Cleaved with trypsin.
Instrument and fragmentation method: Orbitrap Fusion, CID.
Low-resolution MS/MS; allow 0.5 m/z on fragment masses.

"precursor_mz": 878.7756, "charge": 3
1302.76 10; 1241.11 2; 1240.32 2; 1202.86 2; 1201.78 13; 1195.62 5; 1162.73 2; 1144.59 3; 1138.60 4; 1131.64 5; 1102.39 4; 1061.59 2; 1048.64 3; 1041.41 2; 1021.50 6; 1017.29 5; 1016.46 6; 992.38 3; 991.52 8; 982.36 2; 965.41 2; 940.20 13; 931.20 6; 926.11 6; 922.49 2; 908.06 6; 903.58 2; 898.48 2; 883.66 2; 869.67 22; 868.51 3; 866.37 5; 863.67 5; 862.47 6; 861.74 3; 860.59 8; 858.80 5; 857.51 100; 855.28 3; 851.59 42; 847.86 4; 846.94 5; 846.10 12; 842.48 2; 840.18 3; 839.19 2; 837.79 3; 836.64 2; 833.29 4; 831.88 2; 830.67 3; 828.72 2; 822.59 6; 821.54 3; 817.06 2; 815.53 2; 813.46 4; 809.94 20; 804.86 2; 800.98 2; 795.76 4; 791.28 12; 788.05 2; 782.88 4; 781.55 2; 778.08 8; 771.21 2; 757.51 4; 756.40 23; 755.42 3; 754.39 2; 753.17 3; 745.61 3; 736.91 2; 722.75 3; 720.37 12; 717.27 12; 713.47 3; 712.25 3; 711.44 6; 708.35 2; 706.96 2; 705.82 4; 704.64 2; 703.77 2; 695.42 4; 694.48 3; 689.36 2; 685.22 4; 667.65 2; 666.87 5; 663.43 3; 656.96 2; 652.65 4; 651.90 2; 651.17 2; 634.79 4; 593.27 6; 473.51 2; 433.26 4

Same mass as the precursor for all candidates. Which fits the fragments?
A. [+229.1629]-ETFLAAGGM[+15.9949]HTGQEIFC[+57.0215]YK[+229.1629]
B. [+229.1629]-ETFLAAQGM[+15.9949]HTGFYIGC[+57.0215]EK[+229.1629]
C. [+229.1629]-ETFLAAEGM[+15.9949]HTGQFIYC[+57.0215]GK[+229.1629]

C: [+229.1629]-ETFLAAEGM[+15.9949]HTGQFIYC[+57.0215]GK[+229.1629].

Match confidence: 99%
Fragment annotation: 433.26 is y2; 593.27 is y3; 756.40 is y4; 869.67 is y5; 1016.46 is y6; 1144.59 is y7; 1201.78 is y8; 1302.76 is y9; 791.28 is b5; 862.47 is b6; 991.52 is b7; 1048.64 is b8; 1195.62 is b9; 717.27 is b11(2+); 809.94 is b13(2+); 940.20 is b15(2+); 851.59 is y5-H2O; 720.37 is b4 or y10(2+); 757.51 is y4 isotope; 992.38 is b7 isotope; 1202.86 is y8 isotope